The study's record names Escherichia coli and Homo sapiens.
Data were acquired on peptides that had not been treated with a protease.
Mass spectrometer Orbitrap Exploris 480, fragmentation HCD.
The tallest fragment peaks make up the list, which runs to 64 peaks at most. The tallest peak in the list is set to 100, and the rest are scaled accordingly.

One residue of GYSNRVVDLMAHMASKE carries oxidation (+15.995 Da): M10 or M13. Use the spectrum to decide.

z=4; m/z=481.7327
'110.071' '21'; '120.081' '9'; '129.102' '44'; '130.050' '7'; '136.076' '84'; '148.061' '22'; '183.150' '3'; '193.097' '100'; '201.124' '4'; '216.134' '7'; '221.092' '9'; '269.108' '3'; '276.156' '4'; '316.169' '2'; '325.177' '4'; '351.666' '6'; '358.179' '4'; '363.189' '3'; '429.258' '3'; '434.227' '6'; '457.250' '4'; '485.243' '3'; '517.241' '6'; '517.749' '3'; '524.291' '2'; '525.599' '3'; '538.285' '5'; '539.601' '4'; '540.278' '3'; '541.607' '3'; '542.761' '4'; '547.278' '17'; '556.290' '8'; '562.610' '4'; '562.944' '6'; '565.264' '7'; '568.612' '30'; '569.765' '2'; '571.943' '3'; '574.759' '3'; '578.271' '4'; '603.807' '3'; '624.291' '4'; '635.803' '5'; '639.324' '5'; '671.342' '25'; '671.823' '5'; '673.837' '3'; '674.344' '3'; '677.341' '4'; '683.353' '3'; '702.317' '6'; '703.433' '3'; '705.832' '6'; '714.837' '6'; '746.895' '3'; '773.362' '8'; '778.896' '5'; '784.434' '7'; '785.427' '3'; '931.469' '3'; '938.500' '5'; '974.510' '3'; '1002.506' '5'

M10 accounts for y6^2+ at 351.666, y5 at 565.264 and y7 at 773.362, which M13 cannot do. The peptide is GYSNRVVDLM(+15.99)AHMASKE, with the modification on M10.

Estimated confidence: confident, 99%
Assignments: 110.071 Imm-H | 130.050 y1-H2O | 136.076 Imm-Y | 148.061 y1 | 193.097 a2 | 216.134 int(SK) | 221.092 b2 | 269.108 int(HM) | 276.156 y2 | 351.666 y6^2+ | 363.189 y3 | 434.227 y4 | 457.250 int(SNRV) | 485.243 y9-CH4SO^2+ | 517.241 y9^2+ | 539.601 y14^3+ | 542.761 y10-CH4SO^2+ | 565.264 y5 | 568.612 y15^3+ | 574.759 y10^2+ | 578.271 b5 | 624.291 y11^2+ | 671.823 b12-NH3^2+ | 673.837 y12^2+ | 674.344 y12^2+ isotope | 677.341 b6 | 702.317 y6 | 773.362 y7